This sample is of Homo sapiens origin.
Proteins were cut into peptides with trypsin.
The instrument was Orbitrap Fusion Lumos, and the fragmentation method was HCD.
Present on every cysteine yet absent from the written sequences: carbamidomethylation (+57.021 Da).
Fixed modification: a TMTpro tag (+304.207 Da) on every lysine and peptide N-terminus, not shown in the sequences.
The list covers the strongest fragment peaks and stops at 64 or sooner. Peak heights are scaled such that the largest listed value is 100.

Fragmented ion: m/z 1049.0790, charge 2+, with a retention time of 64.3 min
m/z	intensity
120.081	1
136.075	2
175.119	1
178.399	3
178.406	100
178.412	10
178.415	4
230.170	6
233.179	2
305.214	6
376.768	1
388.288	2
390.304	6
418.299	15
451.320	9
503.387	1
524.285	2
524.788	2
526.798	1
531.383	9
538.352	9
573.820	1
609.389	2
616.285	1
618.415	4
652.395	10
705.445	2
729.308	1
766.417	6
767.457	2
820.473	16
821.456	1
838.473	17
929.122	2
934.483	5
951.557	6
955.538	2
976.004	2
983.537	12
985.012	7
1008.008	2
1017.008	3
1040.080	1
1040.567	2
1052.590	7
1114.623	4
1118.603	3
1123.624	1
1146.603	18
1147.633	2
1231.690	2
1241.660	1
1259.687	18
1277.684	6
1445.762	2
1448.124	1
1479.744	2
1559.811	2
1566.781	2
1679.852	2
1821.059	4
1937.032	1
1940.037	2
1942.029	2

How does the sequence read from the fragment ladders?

The precursor, m/z 1049.0790 with charge state 2+, has neutral mass 2096.143 Da.

y ladder as read from the C-terminus, with water plus a proton (19.018) as the base:
y1 451.320: +432.302 = K(+304.21)
y2 538.352: +87.032 = S
y3 652.395: +114.043 = N
y4 838.473: +186.078 = W
y5 951.557: +113.084 = L/I
y6 1114.623: +163.066 = Y
y7 1277.684: +163.061 = Y
y9 1479.744: +202.060 = possibly A + M, or D + S (order not shown)
y10 1566.781: +87.037 = S
y11 1679.852: +113.071 = L/I
Whole peptide (MH+) minus the last y ion: 417.30 = L/I with the terminal +304.21

The b ions, taken from the N-terminus, build up from a proton (1.007):
b1 418.299: +417.292 = L/I with the terminal +304.21
b2 531.383: +113.084 = L/I
b3 618.415: +87.032 = S
b4 705.445: +87.030 = S
b5 820.473: +115.028 = D
b6 983.537: +163.064 = Y
b7 1146.603: +163.066 = Y
b8 1259.687: +113.084 = L/I
b9 1445.762: +186.075 = W
b10 1559.811: +114.049 = N
Last b ion to whole peptide (MH+, less water): 519.33 = possibly K(+304.21) + S (order not shown)

The match is LISSDYYIWNSK (calculated mass 2096.144 Da). The steps do not tell L from I, so the letters chosen there are not shown by the ladders.

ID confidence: very strong, 99%
Annotated peaks:
136.08 → imm. Y
305.21 → whole tag
390.30 → a1
418.30 → b1
451.32 → y1
503.39 → a2
531.38 → b2
538.35 → y2
618.42 → b3
652.40 → y3
705.45 → b4
820.47 → b5
838.47 → y4
951.56 → y5
983.54 → b6
1040.08 → prec-H2O^2+
1040.57 → prec-NH3^2+
1114.62 → y6
1118.60 → a7
1146.60 → b7
1231.69 → a8
1259.69 → b8
1277.68 → y7
1445.76 → b9
1479.74 → y9
1559.81 → b10
1566.78 → y10
1679.85 → y11
Probable second peptide in the scan: VQETGDIVISNAYVDLAPTSGTSAK, charge 3, m/z 1048.90; its peaks: y3 609.39, y5 767.46, b6 934.48, y7 955.54, y8 1052.59, y9 1123.62